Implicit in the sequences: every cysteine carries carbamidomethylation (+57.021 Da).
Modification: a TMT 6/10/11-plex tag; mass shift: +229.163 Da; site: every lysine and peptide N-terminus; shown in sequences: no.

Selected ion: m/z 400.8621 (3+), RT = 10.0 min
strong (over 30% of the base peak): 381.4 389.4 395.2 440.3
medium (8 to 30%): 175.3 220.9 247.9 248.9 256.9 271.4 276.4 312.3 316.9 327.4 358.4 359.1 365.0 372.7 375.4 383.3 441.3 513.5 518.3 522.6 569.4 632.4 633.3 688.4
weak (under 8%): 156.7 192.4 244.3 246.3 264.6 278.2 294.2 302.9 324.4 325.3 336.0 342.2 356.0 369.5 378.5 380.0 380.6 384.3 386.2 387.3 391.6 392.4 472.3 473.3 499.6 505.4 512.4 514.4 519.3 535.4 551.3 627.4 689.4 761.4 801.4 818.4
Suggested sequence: QCNEGAHR
Conf.: confident
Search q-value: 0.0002
Taxon: Homo sapiens
Precursor neutral mass: 1199.564 Da
Marked peaks:
| m/z | ion |
|---|---|
| 175.3 | y1 |
| 312.3 | y2 |
| 156.7 | y2^2 |
| 383.3 | y3 |
| 440.3 | y4 |
| 220.9 | y4^2 |
| 569.4 | y5 |
| 358.4 | b1 |
| 518.3 | b2 |
| 632.4 | b3 |
| 316.9 | b3^2 |
| 761.4 | b4 |
| 381.4 | b4^2 |
| 818.4 | b5 |
| 551.3 | y5-18 |
| 801.4 | b5-17 |
| 395.2 | parent-18^3 |
| 384.3 | y3 13C |
| 441.3 | y4 13C |
| 519.3 | b2 13C |

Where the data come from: The sample comes from Homo sapiens. Cleavage enzyme: trypsin. The instrument was Orbitrap Fusion Lumos, and the fragmentation method was CID. The fragment scans are low resolution (about ±0.5 m/z).